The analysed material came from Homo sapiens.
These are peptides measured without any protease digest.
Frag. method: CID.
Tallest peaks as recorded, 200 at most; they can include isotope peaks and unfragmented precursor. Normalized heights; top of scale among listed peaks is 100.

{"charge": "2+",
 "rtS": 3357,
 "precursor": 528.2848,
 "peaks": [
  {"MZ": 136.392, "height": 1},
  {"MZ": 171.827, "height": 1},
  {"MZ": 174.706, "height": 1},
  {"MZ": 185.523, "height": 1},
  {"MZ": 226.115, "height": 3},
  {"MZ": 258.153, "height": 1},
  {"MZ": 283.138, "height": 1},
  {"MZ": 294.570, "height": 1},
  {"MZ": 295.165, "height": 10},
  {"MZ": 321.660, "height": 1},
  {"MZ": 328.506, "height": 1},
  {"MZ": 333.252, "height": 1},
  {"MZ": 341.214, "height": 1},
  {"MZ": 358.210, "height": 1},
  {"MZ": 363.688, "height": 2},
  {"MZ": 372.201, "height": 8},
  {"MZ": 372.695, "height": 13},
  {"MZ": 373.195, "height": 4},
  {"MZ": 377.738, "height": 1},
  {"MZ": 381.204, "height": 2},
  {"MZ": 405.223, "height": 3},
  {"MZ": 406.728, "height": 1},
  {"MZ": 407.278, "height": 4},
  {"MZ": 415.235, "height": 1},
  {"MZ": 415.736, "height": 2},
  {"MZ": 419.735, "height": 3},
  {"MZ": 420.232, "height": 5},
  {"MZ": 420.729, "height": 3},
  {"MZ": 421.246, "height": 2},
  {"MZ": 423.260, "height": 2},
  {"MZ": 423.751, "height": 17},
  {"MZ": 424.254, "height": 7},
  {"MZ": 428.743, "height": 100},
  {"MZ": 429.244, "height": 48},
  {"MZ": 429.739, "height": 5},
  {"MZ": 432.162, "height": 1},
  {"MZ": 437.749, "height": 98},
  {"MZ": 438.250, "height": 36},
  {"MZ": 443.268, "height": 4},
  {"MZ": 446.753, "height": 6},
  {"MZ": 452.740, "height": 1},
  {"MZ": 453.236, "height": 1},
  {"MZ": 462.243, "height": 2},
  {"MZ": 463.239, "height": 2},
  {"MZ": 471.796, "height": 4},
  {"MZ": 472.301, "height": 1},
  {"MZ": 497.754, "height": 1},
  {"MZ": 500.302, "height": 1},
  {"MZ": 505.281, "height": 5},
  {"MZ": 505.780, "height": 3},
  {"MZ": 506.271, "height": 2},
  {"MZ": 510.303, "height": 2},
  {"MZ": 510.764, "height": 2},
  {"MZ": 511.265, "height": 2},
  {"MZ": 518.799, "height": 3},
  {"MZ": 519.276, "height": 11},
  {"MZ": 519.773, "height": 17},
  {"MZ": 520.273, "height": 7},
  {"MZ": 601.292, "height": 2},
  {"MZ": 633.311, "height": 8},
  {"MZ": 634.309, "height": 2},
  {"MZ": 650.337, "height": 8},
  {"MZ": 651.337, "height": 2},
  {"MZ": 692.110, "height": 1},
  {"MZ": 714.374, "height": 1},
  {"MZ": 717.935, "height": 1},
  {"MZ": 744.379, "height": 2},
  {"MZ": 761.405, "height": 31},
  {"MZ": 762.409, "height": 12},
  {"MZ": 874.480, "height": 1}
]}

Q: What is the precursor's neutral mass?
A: 1054.555 Da = 2 × (m/z − 1.00728).

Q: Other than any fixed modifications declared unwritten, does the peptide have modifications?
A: None.

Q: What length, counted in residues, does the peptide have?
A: It has 9 residues.

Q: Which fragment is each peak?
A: y2 = 295.165, y3 = 423.260, b2 = 258.153, b3 = 405.223, b4 = 462.243, b6 = 633.311, b7 = 761.405, b7^2 = 381.204, b8 = 874.480, b8^2 = 437.749, b7-17 = 744.379, b7-18^2 = 372.201, b7-17^2 = 372.695, b8-18^2 = 428.743, prec-17^2 = 519.773, b7-17^2 M+1 = 373.195, b8-18^2 M+1 = 429.244, b8^2 M+1 = 438.250, prec-17^2 M+1 = 520.273, b6 M+1 = 634.309, b7 M+1 = 762.409

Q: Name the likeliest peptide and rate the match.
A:
* RTFGGNKLY 99%

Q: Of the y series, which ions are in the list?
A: y2 and y3.